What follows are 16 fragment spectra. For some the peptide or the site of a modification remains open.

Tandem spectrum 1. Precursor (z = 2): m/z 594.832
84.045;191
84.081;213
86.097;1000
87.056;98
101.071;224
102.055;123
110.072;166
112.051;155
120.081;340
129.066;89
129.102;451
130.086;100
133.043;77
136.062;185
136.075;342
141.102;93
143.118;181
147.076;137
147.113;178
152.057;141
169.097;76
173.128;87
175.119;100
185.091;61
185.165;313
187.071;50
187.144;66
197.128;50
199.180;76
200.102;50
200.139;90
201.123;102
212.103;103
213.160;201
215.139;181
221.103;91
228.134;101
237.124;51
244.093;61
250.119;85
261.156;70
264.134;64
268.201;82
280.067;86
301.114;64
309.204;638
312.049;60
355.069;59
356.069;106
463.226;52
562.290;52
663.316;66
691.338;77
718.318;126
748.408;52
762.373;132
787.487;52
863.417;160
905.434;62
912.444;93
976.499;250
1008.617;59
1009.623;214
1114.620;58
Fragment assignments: 175.12 = y1 | 463.23 = y5 | 562.29 = y6 | 691.34 = y7 | 762.37 = y8 | 863.42 = y9 | 976.50 = y10 | 213.16 = b2 | 185.17 = a2 | 84.05 = E-H2O immonium | 86.10 = L/I immonium | 102.06 = E immonium
Suggested sequence: VILTAEVSGGSR (prob. 99%)
Formula: C50H89N15O18; Intensity explained: 29%; Backbone bonds with an ion: 7 of 11; Protein's organism: Mus musculus

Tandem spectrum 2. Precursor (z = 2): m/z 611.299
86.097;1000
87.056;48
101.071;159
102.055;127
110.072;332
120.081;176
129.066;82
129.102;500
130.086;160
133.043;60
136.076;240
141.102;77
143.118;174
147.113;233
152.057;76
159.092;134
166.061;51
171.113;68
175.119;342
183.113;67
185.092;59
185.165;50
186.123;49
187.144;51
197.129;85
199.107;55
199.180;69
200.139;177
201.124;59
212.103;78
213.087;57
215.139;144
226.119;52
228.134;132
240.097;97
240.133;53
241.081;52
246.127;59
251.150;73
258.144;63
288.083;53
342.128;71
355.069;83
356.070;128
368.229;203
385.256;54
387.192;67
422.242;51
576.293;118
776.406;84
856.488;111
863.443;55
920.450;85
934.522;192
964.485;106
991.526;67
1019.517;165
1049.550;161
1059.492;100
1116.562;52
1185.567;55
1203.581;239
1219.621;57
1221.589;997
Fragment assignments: 175.12 = y1 | 576.29 = y5 | 776.41 = y7 | 863.44 = y8 | 964.49 = y9 | 240.10 = b2-H2O | 241.08 = b2-NH3 | 342.13 = b3-NH3 | 101.07 = a1 | 1221.59 = prec | 86.10 = L/I immonium | 102.06 = E immonium | 133.04 = C(cam) immonium
Suggested sequence: QETSSLAC[+57.0215]GLR (prob. 99%)
Formula: C48H84N16O19S; Intensity explained: 36%; Backbone bonds with an ion: 5 of 10; Protein's organism: Mus musculus

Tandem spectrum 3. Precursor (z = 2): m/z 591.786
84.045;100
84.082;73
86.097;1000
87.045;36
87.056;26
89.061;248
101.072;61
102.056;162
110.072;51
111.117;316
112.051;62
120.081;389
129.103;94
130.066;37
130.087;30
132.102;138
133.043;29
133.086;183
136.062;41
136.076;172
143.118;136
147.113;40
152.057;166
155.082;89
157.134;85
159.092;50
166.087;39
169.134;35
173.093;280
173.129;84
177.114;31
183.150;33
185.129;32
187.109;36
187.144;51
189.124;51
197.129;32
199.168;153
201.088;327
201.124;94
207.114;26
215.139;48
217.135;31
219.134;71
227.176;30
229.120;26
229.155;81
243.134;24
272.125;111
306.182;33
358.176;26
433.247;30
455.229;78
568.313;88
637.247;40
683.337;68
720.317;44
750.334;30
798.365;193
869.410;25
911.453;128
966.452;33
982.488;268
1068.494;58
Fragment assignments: 147.11 = y1 | 911.45 = y6 | 982.49 = y7 | 201.09 = b2 | 272.13 = b3 | 129.10 = y1-H2O | 130.09 = y1-NH3 | 102.06 = a1 | 173.09 = a2 | 84.05 = E-H2O immonium | 84.08 = K-NH3 immonium | 133.04 = C(cam) immonium | 136.08 = Y immonium
Suggested sequence: EAARRC[+57.0215]YEK (prob. 70%)

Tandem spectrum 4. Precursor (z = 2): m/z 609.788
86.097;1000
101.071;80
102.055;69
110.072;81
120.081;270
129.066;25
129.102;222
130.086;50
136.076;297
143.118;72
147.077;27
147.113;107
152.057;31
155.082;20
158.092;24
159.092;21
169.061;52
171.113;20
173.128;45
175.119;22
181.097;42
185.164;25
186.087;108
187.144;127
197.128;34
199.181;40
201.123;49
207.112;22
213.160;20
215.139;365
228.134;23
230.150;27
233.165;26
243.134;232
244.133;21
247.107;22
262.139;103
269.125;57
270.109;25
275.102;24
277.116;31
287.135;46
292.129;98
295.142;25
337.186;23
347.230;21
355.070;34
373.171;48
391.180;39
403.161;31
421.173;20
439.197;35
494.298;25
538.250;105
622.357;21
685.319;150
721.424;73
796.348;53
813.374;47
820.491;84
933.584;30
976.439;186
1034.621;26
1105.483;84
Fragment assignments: 147.11 = y1 | 262.14 = y2 | 391.18 = y3 | 538.25 = y4 | 685.32 = y5 | 813.37 = y6 | 976.44 = y7 | 1105.48 = y8 | 243.13 = b2 | 129.10 = y1-H2O | 130.09 = y1-NH3 | 373.17 = y3-H2O | 796.35 = y6-NH3 | 215.14 = a2 | 277.12 = internal FE | 292.13 = internal YQ | 295.14 = internal FF | 403.16 = internal EYQ-H2O | 421.17 = internal EYQ | 439.20 = internal YQF | 86.10 = L/I immonium | 101.07 = Q immonium | 102.06 = E immonium | 120.08 = F immonium | 136.08 = Y immonium
Suggested sequence: IEYQFFEDK (prob. 99%)
Formula: C58H79N11O18; Intensity explained: 71%; Backbone bonds with an ion: 8 of 8; Protein's organism: Mus musculus

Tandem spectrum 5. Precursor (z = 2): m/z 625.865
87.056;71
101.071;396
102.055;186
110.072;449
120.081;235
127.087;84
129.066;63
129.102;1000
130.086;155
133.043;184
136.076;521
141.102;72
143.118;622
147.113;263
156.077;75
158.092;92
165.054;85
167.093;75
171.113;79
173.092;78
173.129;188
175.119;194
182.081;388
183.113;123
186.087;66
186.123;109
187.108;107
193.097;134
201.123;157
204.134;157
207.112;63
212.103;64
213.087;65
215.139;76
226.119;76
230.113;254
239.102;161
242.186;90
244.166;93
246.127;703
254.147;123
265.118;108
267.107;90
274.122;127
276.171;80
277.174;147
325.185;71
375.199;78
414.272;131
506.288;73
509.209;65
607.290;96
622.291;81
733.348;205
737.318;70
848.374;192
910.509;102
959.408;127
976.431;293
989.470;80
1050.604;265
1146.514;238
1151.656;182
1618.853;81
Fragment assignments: 147.11 = y1 | 244.17 = y2 | 1050.60 = y11 | 1151.66 = y12 | 201.12 = b2 | 910.51 = b10 | 129.10 = y1-H2O | 130.09 = y1-NH3 | 183.11 = b2-H2O | 254.15 = b3-H2O | 173.13 = a2
Suggested sequence: VTAGALRPSGPPK (prob. 90%)
Formula: C55H95N17O16; Intensity explained: 24%; Backbone bonds with an ion: 5 of 12

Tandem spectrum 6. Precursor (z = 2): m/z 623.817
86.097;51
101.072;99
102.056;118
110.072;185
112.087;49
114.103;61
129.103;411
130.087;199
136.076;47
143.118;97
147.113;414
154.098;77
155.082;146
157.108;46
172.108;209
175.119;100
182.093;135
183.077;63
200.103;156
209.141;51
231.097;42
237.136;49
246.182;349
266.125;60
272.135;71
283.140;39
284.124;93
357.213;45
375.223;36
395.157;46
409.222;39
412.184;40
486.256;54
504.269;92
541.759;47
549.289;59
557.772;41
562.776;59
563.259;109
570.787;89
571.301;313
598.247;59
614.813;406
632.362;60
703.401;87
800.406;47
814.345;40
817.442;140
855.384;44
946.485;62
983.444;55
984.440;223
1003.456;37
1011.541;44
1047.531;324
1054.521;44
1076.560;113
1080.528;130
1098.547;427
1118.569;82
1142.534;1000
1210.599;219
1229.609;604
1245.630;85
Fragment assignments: 147.11 = y1 | 246.18 = y2 | 375.22 = y3 | 504.27 = y4 | 632.36 = y5 | 703.40 = y6 | 817.44 = y7 | 409.22 = y7^2 | 946.49 = y8 | 1047.53 = y9 | 1118.57 = y10 | 200.10 = b2 | 129.10 = y1-H2O | 130.09 = y1-NH3 | 357.21 = y3-H2O | 486.26 = y4-H2O | 182.09 = b2-H2O | 183.08 = b2-NH3 | 283.14 = b3-H2O | 284.12 = b3-NH3 | 412.18 = b4-H2O | 598.25 = b6-NH3 | 855.38 = b8-NH3 | 983.44 = b9-H2O | 541.76 = b10-H2O^2 | 101.07 = a1 | 172.11 = a2 | 614.81 = prec-H2O^2 | 231.10 = internal TE | 102.06 = E immonium
Suggested sequence: QATENAKEEVK (prob. 99%)
Formula: C51H87N15O21; Intensity explained: 45%; Backbone bonds with an ion: 10 of 10; Protein's organism: Mus musculus

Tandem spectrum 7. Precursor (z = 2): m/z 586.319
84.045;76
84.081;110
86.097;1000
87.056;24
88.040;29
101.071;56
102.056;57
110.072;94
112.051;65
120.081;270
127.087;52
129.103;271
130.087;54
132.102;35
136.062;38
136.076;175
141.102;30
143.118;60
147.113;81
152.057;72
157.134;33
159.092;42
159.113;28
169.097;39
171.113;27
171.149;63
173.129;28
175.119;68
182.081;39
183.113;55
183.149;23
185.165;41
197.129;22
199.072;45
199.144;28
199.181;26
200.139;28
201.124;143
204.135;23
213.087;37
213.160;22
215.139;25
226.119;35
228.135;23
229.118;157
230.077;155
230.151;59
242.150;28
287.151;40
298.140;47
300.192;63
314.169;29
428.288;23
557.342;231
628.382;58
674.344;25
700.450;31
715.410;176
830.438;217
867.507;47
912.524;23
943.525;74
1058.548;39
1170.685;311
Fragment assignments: 175.12 = y1 | 557.34 = y5 | 628.38 = y6 | 715.41 = y7 | 830.44 = y8 | 943.53 = y9 | 1058.55 = y10 | 229.12 = b2 | 201.12 = a2 | 86.10 = L/I immonium | 88.04 = D immonium
Suggested sequence: LDIDSAPITAR (prob. 99%)
Formula: C50H86N14O18; Intensity explained: 40%; Backbone bonds with an ion: 7 of 10; Protein's organism: Mus musculus

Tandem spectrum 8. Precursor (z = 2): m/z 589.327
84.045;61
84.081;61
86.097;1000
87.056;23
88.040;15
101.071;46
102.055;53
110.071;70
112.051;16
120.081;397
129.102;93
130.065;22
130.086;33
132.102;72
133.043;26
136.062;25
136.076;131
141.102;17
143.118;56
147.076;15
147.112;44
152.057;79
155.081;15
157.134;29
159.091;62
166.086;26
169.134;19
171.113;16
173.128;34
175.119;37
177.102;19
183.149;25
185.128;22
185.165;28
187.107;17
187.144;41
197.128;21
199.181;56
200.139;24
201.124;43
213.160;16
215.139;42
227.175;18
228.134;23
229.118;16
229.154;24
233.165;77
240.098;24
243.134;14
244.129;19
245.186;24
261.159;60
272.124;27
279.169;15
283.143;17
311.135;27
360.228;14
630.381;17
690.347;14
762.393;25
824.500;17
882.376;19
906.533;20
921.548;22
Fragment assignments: 147.11 = y1 | 630.38 = y6 | 906.53 = y8 | 272.12 = b3 | 129.10 = y1-H2O | 130.09 = y1-NH3 | 200.14 = y2-H2O | 201.12 = y2-NH3 | 88.04 = a1 | 244.13 = a3 | 84.08 = K-NH3 immonium | 86.10 = L/I immonium | 136.08 = Y immonium
Suggested sequence: DGVYILDLAAK (prob. 90%)
Formula: C54H88N12O17; Intensity explained: 44%; Backbone bonds with an ion: 3 of 10; Protein's organism: Mus musculus

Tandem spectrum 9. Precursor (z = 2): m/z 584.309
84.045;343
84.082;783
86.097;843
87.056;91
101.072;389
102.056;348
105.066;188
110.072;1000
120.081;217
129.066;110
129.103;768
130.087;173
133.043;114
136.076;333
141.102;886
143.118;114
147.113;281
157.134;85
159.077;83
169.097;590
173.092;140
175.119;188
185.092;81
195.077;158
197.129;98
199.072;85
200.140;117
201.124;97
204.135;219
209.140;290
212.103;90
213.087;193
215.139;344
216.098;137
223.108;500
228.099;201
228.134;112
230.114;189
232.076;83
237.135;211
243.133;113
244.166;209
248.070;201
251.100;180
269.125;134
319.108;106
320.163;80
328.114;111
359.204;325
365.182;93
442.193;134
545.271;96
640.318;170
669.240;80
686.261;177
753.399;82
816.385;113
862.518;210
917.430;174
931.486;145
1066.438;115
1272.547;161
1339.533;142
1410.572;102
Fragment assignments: 175.12 = y1 | 640.32 = y5 | 753.40 = y6 | 243.13 = b2 | 102.06 = a1 | 215.14 = a2 | 84.05 = E-H2O immonium | 86.10 = L/I immonium | 101.07 = Q immonium | 110.07 = H immonium
Suggested sequence: ELTALAEQHR (prob. 60%); HVGDLGNVTAGK (prob. 5%)
More than one peptide fits the precursor and some of the fragments.

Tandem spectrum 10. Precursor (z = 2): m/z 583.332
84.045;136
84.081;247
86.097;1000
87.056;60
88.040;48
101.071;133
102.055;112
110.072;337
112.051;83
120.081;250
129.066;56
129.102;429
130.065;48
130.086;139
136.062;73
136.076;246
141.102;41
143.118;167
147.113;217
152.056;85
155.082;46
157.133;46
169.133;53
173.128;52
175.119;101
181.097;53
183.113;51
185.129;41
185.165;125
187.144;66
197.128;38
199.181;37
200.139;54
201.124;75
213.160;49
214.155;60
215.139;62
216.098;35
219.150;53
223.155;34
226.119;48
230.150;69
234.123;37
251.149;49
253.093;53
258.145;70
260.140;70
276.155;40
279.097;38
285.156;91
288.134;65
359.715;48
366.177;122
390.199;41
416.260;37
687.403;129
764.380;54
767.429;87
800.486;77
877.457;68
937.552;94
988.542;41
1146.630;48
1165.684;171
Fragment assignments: 147.11 = y1 | 276.16 = y2 | 390.20 = y3 | 687.40 = y6 | 800.49 = y7 | 937.55 = y8 | 366.18 = b3 | 129.10 = y1-H2O | 130.09 = y1-NH3 | 258.15 = y2-H2O | 201.12 = a2 | 84.05 = E-H2O immonium | 84.08 = K-NH3 immonium | 86.10 = L/I immonium | 87.06 = N immonium | 88.04 = D immonium | 102.06 = E immonium | 110.07 = H immonium
Suggested sequence: IDHLALLNEK (prob. 99%)
Formula: C52H88N14O16; Intensity explained: 50%; Backbone bonds with an ion: 6 of 9; Protein's organism: Mus musculus

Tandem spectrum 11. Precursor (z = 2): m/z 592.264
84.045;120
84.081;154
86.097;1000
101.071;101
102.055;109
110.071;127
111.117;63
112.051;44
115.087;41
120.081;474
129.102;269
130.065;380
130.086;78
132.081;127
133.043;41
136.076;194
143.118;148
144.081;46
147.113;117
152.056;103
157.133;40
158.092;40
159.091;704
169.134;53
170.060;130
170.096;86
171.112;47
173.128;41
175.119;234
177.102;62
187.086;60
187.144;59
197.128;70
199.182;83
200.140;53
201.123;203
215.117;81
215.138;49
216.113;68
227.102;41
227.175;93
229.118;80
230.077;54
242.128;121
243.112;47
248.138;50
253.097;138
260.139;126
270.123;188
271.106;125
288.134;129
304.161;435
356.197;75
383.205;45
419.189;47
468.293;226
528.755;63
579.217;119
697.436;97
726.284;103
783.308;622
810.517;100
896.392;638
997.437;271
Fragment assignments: 175.12 = y1 | 304.16 = y2 | 419.19 = y3 | 579.22 = y4 | 726.28 = y5 | 783.31 = y6 | 896.39 = y7 | 997.44 = y8 | 288.13 = b2 | 158.09 = y1-NH3 | 270.12 = b2-H2O | 383.21 = b3-H2O | 260.14 = a2 | 143.12 = internal LG-CO | 171.11 = internal LG | 187.14 = internal TL-CO | 197.13 = internal TL-H2O | 215.14 = internal TL | 84.05 = E-H2O immonium | 86.10 = L/I immonium | 102.06 = E immonium | 120.08 = F immonium | 133.04 = C(cam) immonium | 159.09 = W immonium
Suggested sequence: WTLGFC[+57.0215]DER (prob. 99%)
Formula: C52H74N14O16S; Intensity explained: 59%; Backbone bonds with an ion: 8 of 8

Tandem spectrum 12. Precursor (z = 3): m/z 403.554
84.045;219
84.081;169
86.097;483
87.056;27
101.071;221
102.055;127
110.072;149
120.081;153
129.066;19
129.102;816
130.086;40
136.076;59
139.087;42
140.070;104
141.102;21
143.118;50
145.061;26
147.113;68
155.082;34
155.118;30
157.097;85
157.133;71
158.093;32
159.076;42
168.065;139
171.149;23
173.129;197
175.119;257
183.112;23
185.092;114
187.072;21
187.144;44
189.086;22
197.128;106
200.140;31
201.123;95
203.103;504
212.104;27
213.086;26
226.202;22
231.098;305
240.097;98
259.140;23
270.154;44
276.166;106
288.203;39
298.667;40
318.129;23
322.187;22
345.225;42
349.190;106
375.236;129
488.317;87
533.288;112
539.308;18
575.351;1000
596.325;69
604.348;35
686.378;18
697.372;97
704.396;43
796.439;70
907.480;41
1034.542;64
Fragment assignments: 175.12 = y1 | 288.20 = y2 | 345.23 = y3 | 539.31 = y5 | 270.15 = y5^2 | 596.33 = y6 | 298.67 = y6^2 | 697.37 = y7 | 349.19 = y7^2 | 796.44 = y8 | 157.10 = b2 | 1034.54 = b11 | 158.09 = y1-NH3 | 907.48 = y9-NH3 | 139.09 = b2-H2O | 129.10 = a2 | 84.05 = Q-NH3 immonium | 86.10 = L/I immonium | 101.07 = Q immonium | 110.07 = H immonium
Suggested sequence: GVQQVTGHGGLR (prob. 99%)
Formula: C50H85N19O16; Intensity explained: 40%; Backbone bonds with an ion: 8 of 11; Protein's organism: Mus musculus

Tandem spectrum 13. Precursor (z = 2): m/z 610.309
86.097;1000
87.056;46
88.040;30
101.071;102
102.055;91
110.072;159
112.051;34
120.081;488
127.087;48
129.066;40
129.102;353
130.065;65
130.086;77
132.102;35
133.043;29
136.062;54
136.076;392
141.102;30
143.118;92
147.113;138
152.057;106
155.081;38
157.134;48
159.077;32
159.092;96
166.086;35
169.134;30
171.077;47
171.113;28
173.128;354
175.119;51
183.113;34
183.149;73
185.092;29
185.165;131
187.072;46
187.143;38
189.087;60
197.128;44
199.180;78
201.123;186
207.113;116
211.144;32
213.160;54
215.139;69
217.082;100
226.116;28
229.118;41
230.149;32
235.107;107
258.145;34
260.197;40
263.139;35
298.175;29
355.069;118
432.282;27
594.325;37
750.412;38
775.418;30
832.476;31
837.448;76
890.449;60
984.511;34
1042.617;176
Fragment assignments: 147.11 = y1 | 260.20 = y2 | 432.28 = y4 | 775.42 = y7 | 890.45 = y8 | 217.08 = b2 | 129.10 = y1-H2O | 130.09 = y1-NH3 | 189.09 = a2 | 86.10 = L/I immonium | 88.04 = D immonium
Suggested sequence: TDLDDDITALK (prob. 90%)
Formula: C51H86N12O22; Intensity explained: 31%; Backbone bonds with an ion: 6 of 10; Protein's organism: Mus musculus

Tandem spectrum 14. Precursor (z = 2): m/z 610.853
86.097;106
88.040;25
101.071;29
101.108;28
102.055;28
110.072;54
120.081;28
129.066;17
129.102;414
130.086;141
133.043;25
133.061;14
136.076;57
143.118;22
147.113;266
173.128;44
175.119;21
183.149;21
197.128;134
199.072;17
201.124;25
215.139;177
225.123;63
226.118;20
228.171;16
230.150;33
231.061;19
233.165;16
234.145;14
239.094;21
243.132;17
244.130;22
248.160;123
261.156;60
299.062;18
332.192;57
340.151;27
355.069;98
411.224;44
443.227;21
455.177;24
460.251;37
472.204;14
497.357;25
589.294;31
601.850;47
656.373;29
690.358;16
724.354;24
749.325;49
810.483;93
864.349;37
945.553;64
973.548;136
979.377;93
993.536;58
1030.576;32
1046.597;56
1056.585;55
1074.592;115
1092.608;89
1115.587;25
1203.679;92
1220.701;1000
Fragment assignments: 147.11 = y1 | 248.16 = y2 | 411.22 = y3 | 724.35 = y6 | 993.54 = y8 | 1092.61 = y9 | 228.17 = b2 | 497.36 = b4 | 810.48 = b7 | 973.55 = b8 | 1074.59 = b9 | 129.10 = y1-H2O | 130.09 = y1-NH3 | 230.15 = y2-H2O | 1056.59 = b9-H2O | 101.11 = a1 | 945.55 = a8 | 1046.60 = a9 | 601.85 = prec-H2O^2 | 1220.70 = prec | 86.10 = L/I immonium | 102.06 = E immonium | 136.08 = Y immonium
Suggested sequence: KVLRPSEYTK (prob. 99%)
Formula: C55H93N15O16; Intensity explained: 65%; Backbone bonds with an ion: 6 of 9; Protein's organism: Mus musculus

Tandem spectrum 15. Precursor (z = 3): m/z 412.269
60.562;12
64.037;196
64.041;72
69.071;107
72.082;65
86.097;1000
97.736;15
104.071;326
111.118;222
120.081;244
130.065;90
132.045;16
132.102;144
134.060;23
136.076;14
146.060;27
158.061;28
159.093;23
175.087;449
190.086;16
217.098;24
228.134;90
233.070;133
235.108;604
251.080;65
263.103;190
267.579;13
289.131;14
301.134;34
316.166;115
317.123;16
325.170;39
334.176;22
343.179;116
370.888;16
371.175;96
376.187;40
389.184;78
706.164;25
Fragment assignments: 235.11 = b2 | 217.10 = b2-H2O | 86.10 = L/I immonium | 120.08 = F immonium
Suggested sequence: FSLILILFIR (prob. 60%)

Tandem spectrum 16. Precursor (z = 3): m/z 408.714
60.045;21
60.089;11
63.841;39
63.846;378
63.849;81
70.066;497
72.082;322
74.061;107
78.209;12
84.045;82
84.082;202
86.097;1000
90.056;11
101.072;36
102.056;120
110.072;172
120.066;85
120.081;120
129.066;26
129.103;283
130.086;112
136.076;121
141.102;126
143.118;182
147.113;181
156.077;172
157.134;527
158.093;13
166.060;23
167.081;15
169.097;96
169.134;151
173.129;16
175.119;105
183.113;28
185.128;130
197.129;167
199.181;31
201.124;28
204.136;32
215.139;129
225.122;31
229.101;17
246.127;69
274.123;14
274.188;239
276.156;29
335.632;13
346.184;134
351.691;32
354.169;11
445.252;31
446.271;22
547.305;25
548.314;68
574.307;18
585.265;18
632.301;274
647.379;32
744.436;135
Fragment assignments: nothing assigned
Suggested sequence: no peptide assigned

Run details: The sample was prepared from Mus musculus. Peptides were generated by digestion with trypsin. The measurements were made on timsTOF. Charge deconvolution was applied to those fragments whose charge was readable.